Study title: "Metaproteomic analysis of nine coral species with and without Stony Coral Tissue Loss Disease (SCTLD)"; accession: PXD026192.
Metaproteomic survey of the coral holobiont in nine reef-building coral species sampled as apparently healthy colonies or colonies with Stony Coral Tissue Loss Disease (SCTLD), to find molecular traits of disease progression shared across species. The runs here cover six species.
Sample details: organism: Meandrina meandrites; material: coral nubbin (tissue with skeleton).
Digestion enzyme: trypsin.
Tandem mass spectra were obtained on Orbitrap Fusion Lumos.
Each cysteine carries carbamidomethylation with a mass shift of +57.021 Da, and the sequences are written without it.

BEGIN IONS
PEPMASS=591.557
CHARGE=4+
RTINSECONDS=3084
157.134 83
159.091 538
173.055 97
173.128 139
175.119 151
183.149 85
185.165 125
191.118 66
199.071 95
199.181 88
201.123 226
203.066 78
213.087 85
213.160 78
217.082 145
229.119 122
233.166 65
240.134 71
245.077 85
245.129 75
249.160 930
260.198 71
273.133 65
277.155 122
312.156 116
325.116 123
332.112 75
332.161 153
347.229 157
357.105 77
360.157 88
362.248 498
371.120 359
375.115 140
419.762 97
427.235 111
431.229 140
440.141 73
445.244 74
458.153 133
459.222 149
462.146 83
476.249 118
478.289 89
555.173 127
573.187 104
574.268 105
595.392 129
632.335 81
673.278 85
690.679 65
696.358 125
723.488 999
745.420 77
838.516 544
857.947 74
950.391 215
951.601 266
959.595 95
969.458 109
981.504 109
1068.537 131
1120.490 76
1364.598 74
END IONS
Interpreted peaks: 723.488 is y6, 249.160 is a2, 838.516 is y7, 159.091 is imm(W), 362.248 is y6 2+, 951.601 is y8, 201.123 is internal-ID-CO, 217.082 is internal-DE-CO, 696.358 is y17 3+, 277.155 is b2, 229.119 is internal-ID, 419.762 is y7 2+, 173.055 is internal-DG, 213.087 is internal-DP, 245.077 is internal-DE, 857.947 is y14 2+, 260.198 is y2
Candidates, best first:
  YIDEKDGQYNWLDPLRPIK [0.90]
Modifications: none | Chemical formula: C109H163N27O32 | Share of listed intensity explained: 50% | Measured neutral mass: 2362.199 Da | Residues the ladder does not order: Y1-I2, D3-K5, D6-W11, P14-P17, I18-K19